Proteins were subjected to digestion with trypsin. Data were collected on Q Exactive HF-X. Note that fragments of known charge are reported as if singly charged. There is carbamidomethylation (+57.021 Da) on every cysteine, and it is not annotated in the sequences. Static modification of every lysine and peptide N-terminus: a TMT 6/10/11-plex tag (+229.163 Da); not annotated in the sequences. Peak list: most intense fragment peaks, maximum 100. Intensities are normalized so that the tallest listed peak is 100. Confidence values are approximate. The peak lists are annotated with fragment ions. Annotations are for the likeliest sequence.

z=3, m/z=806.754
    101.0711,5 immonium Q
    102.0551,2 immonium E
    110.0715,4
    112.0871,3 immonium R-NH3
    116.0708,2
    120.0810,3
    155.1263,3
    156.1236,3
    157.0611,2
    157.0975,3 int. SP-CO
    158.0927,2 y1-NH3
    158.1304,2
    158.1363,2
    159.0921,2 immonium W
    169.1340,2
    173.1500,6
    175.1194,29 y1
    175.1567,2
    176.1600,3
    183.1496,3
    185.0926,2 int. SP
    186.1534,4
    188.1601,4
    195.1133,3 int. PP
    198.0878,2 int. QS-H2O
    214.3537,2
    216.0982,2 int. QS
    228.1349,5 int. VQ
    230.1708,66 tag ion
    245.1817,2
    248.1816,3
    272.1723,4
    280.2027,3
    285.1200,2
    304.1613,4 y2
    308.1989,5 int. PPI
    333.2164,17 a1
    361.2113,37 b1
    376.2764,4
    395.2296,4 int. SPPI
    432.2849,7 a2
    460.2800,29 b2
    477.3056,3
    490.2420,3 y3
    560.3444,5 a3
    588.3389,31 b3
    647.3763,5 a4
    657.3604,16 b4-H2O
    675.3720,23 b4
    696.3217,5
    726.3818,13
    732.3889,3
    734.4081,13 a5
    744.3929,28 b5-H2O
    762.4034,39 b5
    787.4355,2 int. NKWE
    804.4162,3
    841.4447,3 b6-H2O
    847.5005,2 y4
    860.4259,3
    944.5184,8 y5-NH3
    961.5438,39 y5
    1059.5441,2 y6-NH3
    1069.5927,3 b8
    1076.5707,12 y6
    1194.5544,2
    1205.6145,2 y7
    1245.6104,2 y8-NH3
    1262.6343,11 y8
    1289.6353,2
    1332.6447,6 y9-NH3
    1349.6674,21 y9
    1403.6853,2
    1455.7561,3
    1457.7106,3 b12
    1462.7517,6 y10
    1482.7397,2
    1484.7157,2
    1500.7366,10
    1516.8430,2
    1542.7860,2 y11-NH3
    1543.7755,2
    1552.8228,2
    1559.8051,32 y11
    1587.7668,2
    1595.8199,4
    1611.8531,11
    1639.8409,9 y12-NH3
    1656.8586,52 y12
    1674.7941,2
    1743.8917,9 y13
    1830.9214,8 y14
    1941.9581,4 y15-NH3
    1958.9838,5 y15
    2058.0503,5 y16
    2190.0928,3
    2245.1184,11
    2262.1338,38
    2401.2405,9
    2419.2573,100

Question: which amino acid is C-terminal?
R (arginine).

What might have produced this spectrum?
MVQSSPPISGEDNKWER
Estimated confidence: firm

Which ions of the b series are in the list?
b1, b2, b3, b4, b5, b8 and b12.

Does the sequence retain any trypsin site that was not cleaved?
1, located after K14.